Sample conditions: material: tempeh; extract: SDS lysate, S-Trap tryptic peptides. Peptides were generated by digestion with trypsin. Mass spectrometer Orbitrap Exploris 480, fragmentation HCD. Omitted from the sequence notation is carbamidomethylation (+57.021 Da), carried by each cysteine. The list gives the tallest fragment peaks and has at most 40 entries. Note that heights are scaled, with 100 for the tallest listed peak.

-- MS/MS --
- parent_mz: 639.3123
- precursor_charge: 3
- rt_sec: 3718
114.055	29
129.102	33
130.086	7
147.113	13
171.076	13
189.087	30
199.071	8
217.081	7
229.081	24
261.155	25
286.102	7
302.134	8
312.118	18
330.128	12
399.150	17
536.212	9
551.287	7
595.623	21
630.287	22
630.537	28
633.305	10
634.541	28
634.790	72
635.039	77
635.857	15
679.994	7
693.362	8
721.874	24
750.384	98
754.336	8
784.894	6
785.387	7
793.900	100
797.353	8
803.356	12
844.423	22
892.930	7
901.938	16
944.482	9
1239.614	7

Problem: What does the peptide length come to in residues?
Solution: A total of 18 residues.

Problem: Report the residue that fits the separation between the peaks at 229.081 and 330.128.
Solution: Observed 101.047, residue mass 101.048, matched to threonine (T).

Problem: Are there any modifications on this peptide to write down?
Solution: Yes, record acetylation on the N-terminus.

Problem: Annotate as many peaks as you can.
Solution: y1 +K (147.11) | y2 +N (261.16) | y4 +CD (536.21) | y8 (944.48) | y12²⁺ (693.36) | y13²⁺ +G (721.87) | y14²⁺ +G (750.38) | y15²⁺ +S (793.90) | y16²⁺ +T (844.42) | y17²⁺ +D (901.94) | b1 +[Acetyl]-A (114.06) | b2 +D (229.08) | b3 +T (330.13) | y1-H2O (129.10) | y1-NH3 (130.09) | y15-H2O²⁺ (784.89) | y15-NH3²⁺ (785.39) | y17-H2O²⁺ (892.93) | b3-H2O (312.12) | b4-H2O (399.15) | a3 (302.13) | prec-H2O³⁺ (633.31) | internal TS-H2O (171.08) | internal TS (189.09) | internal DT-H2O (199.07) | internal DT (217.08)

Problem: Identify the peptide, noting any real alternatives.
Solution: [Acetyl]-ADTSGGDAVRPVVICDNK
P(correct): 99%

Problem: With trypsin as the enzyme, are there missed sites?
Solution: It has none.

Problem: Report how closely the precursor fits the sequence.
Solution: The calculated value is m/z 639.3108, and the resulting error is +2.4 ppm.

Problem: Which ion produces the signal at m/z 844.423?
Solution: At m/z 844.423: y16²⁺, corresponding to the last 16 residues (TSGGDAVRPVVICDNK), charge 2+.

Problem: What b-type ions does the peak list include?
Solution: b1, b2 and b3.